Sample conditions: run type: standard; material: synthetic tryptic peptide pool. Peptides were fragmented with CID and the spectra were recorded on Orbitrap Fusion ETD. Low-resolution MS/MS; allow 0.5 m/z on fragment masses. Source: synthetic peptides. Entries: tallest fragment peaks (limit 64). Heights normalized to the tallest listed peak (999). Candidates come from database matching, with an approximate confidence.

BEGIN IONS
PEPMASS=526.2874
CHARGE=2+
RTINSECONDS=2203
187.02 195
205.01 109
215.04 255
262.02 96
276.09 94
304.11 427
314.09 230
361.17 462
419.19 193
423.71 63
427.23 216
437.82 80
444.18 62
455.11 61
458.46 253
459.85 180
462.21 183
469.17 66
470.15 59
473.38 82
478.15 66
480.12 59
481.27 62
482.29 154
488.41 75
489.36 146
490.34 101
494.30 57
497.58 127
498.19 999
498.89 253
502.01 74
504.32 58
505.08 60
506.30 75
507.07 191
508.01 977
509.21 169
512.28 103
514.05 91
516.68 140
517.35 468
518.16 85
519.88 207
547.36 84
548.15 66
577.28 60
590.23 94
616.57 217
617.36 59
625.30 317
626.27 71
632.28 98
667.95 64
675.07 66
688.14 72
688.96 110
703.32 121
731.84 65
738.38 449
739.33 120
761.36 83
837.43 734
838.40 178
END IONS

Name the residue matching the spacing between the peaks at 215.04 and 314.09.
The gap equals 99.05 and corresponds to valine (V), which has a residue mass of 99.07.

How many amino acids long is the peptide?
Length: 9 residues.

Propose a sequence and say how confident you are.
  DVVLYSLDK: firm, 99%

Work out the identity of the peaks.
  187.02 a2
  215.04 b2
  262.02 y2
  314.09 b3
  419.19 y7++
  427.23 b4
  444.18 y4-H2O
  462.21 y4
  517.35 prec-H2O++
  590.23 b5
  625.30 y5
  626.27 y5 isotope
  738.38 y6
  739.33 y6 isotope
  837.43 y7
  838.40 y7 isotope

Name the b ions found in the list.
b2, b3, b4 and b5.

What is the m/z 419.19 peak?
Peak m/z 419.19 -> y7++: the last 7 residues (VLYSLDK), charge 2+.

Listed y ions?
y2, y4, y5, y6 and y7.